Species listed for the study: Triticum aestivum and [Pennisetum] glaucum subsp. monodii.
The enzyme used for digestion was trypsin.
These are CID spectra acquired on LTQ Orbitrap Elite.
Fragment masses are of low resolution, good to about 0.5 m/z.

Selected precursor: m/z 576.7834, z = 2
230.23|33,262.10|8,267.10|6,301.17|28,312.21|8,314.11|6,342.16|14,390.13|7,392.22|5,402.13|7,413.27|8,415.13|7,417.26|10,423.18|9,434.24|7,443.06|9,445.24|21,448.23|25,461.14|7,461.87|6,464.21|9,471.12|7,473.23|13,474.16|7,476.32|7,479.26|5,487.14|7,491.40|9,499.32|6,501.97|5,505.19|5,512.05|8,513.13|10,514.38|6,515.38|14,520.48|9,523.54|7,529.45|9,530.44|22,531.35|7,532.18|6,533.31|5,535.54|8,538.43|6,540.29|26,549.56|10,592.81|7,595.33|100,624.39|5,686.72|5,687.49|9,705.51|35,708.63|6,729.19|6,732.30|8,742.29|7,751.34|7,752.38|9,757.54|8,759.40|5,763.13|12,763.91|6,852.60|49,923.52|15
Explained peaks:
y2 +PN: 230.23
y3 +A: 301.17
y4 +F: 448.23
y5 +F: 595.33
b4: 445.24
b6 +IF: 705.51
b7 +F: 852.60
b8 +A: 923.52
b5-H2O: 540.29
a4: 417.26
Proposed sequence: LDSEIFFAPN
Reliability: 99%
Modifications: none | Molecular formula: C54H77N11O17 | Explained intensity: 45% | Bond coverage: 5 of 9 | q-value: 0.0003 | Neutral mass: 1151.552 Da | Residues whose order the peaks leave open: L1-E4, P9-N10